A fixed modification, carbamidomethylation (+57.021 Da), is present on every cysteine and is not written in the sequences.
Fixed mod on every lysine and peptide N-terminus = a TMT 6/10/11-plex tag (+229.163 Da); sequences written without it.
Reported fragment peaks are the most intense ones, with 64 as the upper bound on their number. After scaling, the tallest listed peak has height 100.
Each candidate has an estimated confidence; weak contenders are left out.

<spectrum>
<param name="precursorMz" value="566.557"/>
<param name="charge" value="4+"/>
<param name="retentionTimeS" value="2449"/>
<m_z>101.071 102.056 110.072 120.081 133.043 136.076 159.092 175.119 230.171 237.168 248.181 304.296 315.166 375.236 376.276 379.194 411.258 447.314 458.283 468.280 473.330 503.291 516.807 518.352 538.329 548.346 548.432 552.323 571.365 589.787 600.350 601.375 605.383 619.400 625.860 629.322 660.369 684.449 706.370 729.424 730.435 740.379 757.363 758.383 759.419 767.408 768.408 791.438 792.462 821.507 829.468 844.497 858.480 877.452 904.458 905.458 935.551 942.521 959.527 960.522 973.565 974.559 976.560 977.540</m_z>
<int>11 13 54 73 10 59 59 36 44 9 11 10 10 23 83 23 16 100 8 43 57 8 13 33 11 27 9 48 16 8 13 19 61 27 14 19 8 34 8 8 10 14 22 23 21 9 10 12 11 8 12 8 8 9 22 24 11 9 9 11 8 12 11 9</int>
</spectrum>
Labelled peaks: y1 (376.28), y2 (447.31), y4 (619.40), b2 (458.28), b3 (571.37), b4 (684.45), b5 (821.51), b5 2+ (411.26), b6 (935.55), b6 2+ (468.28), b7 2+ (516.81), b8 2+ (552.32), b9 2+ (625.86), b11-H2O 2+ (740.38), imm(E) (102.06), imm(H) (110.07), imm(F) (120.08), imm(C(cam)) (133.04), tag ion (230.17)
Ranking:
#1 VELLHNPAFCSM[Oxidation]ATAK, 98%
Explained intensity: 44% | Protein's organism: Rattus norvegicus | Residues whose order the peaks leave open: V1-E2, C10-M12, A13-T14

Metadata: Sample organism: Rattus norvegicus. Sample details: material: adenohypophysis; multiplexed conditions: negative control and GnRH (gonadorelin) treated. Digest: trypsin. Acquisition: HCD on Q Exactive HF.